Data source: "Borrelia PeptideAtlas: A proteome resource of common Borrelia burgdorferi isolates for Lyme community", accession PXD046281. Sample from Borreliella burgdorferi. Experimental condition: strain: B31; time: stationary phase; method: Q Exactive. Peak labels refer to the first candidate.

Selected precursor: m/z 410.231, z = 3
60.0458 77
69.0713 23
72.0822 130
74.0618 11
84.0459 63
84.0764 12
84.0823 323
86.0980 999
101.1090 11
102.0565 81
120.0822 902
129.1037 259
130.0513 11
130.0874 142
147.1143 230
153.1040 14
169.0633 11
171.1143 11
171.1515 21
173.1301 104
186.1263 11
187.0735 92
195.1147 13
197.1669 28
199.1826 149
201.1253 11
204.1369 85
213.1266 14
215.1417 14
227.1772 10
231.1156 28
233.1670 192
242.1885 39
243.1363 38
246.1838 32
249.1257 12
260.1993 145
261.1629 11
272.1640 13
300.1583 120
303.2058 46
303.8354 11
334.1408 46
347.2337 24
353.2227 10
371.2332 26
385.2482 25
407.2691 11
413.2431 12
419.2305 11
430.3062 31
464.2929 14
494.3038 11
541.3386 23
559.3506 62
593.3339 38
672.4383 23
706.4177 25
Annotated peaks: 147.1143 is y1, 74.0618 is y1^2+, 260.1993 is y2, 430.3062 is y4, 559.3506 is y5, 171.1143 is b1, 300.1583 is b2, 413.2431 is b3, 129.1037 is y1-H2O, 130.0874 is y1-NH3, 242.1885 is y2-H2O, 541.3386 is y5-H2O, 272.1640 is a2, 385.2482 is a3, 84.0459 is E-H2O immonium, 84.0823 is K-NH3 immonium, 86.0980 is L/I immonium, 101.1090 is K immonium, 102.0565 is E immonium
Rank 1: [Acetyl]-KEIAAN[Deamidated]EGILK (very likely); or [Acetyl]-KEIAANEGILK at M+1 (long shot)
The extra dalton could be deamidation or an isotope peak.
PTMs: acetylation on the N-terminus and deamidation on N6; Backbone bonds with an ion: 7 of 10; Neutral mass: 1227.671 Da